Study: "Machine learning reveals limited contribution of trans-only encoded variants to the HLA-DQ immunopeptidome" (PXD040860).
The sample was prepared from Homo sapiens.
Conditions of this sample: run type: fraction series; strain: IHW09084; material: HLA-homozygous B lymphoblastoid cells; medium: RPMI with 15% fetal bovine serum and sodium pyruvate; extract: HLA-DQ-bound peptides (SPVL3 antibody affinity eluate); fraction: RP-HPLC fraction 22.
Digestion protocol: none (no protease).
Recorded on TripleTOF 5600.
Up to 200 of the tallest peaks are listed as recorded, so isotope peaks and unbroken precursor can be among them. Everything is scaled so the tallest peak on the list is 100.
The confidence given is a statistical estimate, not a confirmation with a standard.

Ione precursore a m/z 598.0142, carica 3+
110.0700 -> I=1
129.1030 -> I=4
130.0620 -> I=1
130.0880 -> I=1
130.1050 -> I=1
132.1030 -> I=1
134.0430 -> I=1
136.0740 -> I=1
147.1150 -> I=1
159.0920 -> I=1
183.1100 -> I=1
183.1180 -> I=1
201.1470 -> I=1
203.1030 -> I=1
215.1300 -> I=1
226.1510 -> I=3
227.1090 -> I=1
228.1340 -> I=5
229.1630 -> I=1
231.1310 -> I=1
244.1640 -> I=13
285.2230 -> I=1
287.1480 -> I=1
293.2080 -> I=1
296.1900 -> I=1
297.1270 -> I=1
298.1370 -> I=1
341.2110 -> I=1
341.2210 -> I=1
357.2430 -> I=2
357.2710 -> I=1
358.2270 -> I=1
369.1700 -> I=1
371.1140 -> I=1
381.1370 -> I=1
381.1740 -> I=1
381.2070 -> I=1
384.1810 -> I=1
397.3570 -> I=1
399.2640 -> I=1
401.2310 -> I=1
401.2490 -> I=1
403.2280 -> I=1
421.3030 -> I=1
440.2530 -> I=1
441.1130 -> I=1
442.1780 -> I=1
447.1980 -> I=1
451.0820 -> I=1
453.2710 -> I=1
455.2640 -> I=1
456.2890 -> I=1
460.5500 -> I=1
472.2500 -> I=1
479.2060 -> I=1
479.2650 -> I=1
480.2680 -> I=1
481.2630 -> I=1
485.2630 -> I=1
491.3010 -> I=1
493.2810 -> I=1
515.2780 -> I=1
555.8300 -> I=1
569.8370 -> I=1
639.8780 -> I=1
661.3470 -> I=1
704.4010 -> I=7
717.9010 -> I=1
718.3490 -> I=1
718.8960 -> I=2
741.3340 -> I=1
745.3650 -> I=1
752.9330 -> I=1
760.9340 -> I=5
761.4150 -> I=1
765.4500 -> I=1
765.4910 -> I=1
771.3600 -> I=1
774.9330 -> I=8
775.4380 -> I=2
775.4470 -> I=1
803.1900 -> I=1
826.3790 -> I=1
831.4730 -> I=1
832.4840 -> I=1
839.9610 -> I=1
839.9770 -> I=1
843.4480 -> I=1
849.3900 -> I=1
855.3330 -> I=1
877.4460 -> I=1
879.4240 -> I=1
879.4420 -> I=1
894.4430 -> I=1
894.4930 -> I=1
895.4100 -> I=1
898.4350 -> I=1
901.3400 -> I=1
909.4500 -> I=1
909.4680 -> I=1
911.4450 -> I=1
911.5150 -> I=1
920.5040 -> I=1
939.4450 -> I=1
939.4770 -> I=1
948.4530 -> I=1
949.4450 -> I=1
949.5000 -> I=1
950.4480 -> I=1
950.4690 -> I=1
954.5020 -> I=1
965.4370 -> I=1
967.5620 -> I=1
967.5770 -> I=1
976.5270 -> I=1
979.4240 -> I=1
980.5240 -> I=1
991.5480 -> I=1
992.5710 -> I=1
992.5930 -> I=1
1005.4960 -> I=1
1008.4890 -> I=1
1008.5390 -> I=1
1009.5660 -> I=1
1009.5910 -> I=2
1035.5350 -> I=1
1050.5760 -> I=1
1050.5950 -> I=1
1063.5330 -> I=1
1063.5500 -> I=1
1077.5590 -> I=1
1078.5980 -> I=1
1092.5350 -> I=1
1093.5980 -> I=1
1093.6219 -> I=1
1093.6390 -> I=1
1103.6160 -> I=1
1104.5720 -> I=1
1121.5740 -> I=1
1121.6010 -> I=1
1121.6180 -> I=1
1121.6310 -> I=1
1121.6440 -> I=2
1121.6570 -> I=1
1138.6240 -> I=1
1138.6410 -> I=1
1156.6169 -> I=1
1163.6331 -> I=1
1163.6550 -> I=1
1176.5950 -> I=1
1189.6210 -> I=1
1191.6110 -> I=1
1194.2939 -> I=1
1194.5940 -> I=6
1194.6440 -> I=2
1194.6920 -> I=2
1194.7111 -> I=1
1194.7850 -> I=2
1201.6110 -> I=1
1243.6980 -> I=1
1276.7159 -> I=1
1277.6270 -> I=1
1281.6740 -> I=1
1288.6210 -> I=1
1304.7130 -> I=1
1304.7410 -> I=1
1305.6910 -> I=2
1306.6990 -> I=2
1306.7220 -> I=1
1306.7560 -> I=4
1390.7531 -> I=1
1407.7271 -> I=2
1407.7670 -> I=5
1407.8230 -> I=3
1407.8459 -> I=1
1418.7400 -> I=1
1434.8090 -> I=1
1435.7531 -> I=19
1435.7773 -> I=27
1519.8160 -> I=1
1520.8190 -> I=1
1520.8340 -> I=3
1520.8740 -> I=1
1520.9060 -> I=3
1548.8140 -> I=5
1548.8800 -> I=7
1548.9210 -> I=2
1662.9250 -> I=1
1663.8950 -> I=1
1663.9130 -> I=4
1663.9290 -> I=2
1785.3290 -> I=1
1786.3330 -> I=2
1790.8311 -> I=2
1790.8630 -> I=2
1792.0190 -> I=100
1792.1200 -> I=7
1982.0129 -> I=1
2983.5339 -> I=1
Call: LNLLRGWREPAELPK
Match probability: 99%
Modifications: none; Calculated monoisotopic mass: 1791.0155 Da; Error: +2.9 ppm; Intensity explained: 52%; Backbone bonds with an ion: 9 of 14; Order not shown by the fragments: L4-R8, P10-A11
Fragment assignments: 1792.0190 [precursor]; 1435.7773 [b12]; 244.1640 [y2]; 774.9330 [b13++]; 1548.8800 [b13]; 228.1340 [b2]; 129.1030 [y1-H2O]; 1306.7560 [b11]; 775.4380 [b13++ isotope]; 1009.5910 [b8]; 357.2430 [y3]; 717.9010 [y12-NH3++]; 1121.6180 [b9-NH3]; 1520.8740 [a13]; 298.1370 [internal EPA]; 147.1150 [y1]; 1138.6410 [b9]; 1434.8090 [y12-NH3]; 661.3470 [y11-NH3++]; 159.0920 [Imm-W]; 341.2210 [b3]; 831.4730 [y14-NH3++]; 839.9770 [y14++]; 569.8370 [b9++]; 992.5710 [b8-NH3]; 1418.7400 [b12-NH3]; 130.0880 [y1-NH3]; 130.1050 [y1-H2O isotope]